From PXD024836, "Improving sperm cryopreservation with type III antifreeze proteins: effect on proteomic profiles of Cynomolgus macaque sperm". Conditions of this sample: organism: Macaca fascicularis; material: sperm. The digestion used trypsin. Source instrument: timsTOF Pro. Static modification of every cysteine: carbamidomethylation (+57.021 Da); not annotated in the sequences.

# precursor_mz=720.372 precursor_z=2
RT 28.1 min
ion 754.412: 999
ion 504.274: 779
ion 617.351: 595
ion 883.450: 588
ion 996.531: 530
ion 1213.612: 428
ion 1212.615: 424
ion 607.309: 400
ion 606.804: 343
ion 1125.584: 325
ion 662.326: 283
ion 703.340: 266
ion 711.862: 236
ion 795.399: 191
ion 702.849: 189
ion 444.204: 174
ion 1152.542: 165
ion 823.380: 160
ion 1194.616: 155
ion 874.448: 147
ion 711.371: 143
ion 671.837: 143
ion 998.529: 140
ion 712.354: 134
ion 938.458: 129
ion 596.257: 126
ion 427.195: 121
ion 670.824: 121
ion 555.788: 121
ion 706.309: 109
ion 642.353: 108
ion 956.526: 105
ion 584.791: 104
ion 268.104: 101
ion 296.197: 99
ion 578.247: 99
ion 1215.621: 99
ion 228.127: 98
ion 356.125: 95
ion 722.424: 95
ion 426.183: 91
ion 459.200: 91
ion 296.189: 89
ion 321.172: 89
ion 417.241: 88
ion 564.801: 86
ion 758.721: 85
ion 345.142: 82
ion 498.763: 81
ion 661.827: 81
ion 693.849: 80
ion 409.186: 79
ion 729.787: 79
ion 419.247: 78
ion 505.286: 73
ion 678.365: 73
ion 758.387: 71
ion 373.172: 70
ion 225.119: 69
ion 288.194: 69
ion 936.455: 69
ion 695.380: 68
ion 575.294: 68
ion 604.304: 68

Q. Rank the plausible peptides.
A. VQSELEHLSELR (very high)

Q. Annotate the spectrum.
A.
228.127 → b2
288.194 → y2
417.241 → y3
444.204 → b4
459.200 → internal-SELE
498.763 → y8^2
504.274 → y4
606.804 → y10^2
607.309 → y10^2 iso1
617.351 → y5
661.827 → y11-H2O^2
662.326 → y11-NH3^2
670.824 → y11^2
711.371 → p-H2O^2
711.862 → p-NH3^2
754.412 → y6
823.380 → b7
883.450 → y7
936.455 → b8
996.531 → y8
1125.584 → y9
1152.542 → b10
1194.616 → y10-H2O
1212.615 → y10
1213.612 → y10 iso1